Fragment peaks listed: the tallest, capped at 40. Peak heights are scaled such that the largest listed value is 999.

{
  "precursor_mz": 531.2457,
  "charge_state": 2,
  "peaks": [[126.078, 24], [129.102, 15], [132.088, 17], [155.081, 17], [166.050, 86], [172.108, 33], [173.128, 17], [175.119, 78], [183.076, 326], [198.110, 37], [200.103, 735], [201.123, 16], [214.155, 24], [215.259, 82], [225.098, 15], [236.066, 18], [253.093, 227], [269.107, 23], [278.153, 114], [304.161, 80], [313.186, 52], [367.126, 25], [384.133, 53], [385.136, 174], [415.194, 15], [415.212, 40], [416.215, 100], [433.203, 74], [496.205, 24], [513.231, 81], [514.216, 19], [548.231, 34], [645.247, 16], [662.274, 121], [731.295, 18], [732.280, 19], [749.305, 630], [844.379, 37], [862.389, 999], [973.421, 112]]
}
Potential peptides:
#1 AQLSNDEER (prob. 0.99)
Mods: none
Molecular formula: C41H68N14O19
Monoisotopic mass: 1060.4785 Da
Matched intensity: 74%
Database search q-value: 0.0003
Protein: Chaperonin GroEL 2 (groEL2, P22034)
Position in protein: 431-439
Protein's organism: Synechocystis sp.
Observed mass: 1060.477 Da
Order not fixed by the main ion series: A1-Q2
Peak assignments: 172.11 a2, 173.13 int(LS-CO), 175.12 y1, 183.08 b2-NH3, 200.10 b2, 201.12 int(LS), 304.16 y2, 313.19 b3, 415.19 y3-H2O, 433.20 y3, 548.23 y4, 645.25 y5-NH3, 662.27 y5, 731.30 y6-H2O, 732.28 y6-NH3, 749.31 y6, 844.38 y7-H2O, 862.39 y7, 973.42 y8-NH3

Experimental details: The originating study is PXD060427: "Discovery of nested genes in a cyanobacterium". Organism of origin: Synechocystis sp. PCC 6803. Experimental condition: strain: PCC 6803 wild type; material: cells; genotype: wild type carrying rhamnose-inducible FLAG-tagged protein plasmid; medium: CD medium, high-density cultivation; time: 24 h after rhamnose induction; extract: anti-FLAG co-immunoprecipitation eluate. enzyme=trypsin. Note that the instrument was Q Exactive HF. Note that fragments of known charge are reported as if singly charged.